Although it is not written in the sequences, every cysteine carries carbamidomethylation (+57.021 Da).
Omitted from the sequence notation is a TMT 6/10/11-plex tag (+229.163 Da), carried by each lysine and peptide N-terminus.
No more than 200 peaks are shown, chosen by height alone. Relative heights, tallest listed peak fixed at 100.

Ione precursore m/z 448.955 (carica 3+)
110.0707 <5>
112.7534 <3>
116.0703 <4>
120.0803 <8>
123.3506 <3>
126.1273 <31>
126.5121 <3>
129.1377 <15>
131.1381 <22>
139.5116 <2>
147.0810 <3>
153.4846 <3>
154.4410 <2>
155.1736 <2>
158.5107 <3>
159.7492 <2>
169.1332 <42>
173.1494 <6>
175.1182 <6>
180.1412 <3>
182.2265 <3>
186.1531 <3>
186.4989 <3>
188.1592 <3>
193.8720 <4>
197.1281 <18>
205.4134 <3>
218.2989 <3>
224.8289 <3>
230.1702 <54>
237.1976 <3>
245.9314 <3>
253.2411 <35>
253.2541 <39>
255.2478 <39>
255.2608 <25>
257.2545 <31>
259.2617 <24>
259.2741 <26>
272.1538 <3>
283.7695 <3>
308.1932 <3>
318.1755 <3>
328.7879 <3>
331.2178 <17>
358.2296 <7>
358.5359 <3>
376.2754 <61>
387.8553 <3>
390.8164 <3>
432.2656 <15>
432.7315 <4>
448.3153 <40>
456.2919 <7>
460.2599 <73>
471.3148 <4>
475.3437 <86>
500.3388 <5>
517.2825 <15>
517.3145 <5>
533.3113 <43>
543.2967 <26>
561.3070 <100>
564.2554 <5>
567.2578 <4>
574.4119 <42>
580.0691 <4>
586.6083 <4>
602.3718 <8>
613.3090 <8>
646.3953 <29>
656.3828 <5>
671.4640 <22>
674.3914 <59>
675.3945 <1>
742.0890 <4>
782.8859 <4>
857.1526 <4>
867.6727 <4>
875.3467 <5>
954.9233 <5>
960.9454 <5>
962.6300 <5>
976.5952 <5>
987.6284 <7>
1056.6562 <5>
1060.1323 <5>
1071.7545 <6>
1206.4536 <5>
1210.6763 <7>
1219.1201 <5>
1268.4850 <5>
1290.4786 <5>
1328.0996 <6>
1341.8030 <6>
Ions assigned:
ion	m/z
b3	561.3070
y2	475.3437
b2	460.2599
y1	376.2754
b4	674.3914
whole tag	230.1702
a3	533.3113
PV-CO internal	169.1332
y3	574.4119
reporter	126.1273
a4	646.3953
b3-H2O	543.2967
reporter	131.1381
y4	671.4640
PV internal	197.1281
b1	331.2178
reporter	129.1377
a2	432.2656
b4-H2O	656.3828
b4+i	675.3945
Suggested sequence: TETIPVVK
Chance of being right: 99%
PTMs: only the fixed ones; Elemental formula: C56[13C]8H111N11[15N]2O17; Calculated monoisotopic mass: 1343.8430 Da; Matched intensity: 58%; Residues whose order the peaks leave open: none

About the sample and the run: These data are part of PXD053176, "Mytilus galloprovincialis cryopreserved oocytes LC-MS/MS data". Biological source: Mytilus galloprovincialis. Conditions of this sample: material: oocytes; multiplexed conditions: seawater control, DMSO 1.5 M, ethylene glycol 1.5 M, each cryoprotectant with flash freezing or monitored slow freezing; fraction: 5. The proteins had been digested by trypsin. The instrument in this experiment was LTQ Orbitrap Elite.